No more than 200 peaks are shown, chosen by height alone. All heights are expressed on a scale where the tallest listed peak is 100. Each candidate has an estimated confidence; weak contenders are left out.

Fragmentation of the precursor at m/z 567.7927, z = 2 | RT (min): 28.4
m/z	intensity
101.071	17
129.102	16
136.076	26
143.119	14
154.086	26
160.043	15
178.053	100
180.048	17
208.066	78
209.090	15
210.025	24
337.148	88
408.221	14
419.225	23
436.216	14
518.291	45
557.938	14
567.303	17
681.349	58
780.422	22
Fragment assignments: imm. Q at 101.071 | y(1)-H2O+ at 129.102 | imm. Y at 136.076 | b(2)-H2O+ at 209.090 | b(3)-H2O+ at 337.148 | y(4)+ at 419.225 | b(4)-H2O+ at 436.216 | y(5)+ at 518.291 | y(6)+ at 681.349 | y(7)+ at 780.422
First choice: EPQVYVTGNK
Confidence: probable, 90%
PTMs: none
Molecular formula: C50H79N13O17
Theoretical neutral mass: 1133.5717 Da
Intensity explained: 50%
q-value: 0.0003
Protein match: ATP synthase gamma chain (atpG, A0A9R0P518)
Residues: 114-123
Protein's organism: Amycolatopsis mediterranei

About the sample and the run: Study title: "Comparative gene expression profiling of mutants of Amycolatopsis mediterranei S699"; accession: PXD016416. Sample species: Amycolatopsis mediterranei S699. Digestion: trypsin. Spectrometer: Q Exactive.